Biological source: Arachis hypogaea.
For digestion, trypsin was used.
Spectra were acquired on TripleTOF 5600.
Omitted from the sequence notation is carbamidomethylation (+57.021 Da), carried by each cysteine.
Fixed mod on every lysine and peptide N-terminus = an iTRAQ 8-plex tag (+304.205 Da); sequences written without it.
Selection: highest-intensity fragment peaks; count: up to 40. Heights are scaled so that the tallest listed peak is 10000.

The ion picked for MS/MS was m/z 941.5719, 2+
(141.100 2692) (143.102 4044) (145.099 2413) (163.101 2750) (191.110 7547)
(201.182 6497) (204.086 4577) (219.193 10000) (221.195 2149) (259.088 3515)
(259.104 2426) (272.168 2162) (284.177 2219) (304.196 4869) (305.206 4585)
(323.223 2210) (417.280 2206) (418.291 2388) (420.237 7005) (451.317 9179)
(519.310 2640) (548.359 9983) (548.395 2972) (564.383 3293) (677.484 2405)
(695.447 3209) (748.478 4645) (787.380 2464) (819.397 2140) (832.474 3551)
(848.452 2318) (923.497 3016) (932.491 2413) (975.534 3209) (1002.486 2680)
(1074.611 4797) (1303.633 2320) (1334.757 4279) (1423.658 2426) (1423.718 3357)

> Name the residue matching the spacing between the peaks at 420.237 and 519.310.
Observed difference: 99.073. Matching residue: valine (V). Residue mass: 99.068.

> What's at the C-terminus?
That is lysine (K).

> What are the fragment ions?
[(420.237, "b1"), (451.317, "y1"), (519.310, "b2"), (695.447, "y3"), (975.534, "b7"), (1074.611, "b8"), (1334.757, "b10")]

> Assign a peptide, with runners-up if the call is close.
DVGVNSVVLFPK
Match confidence: 99%
Alternatives: none found

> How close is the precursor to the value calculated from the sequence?
The calculated m/z is 941.5665, so the error is +5.7 ppm.

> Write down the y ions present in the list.
y1 and y3.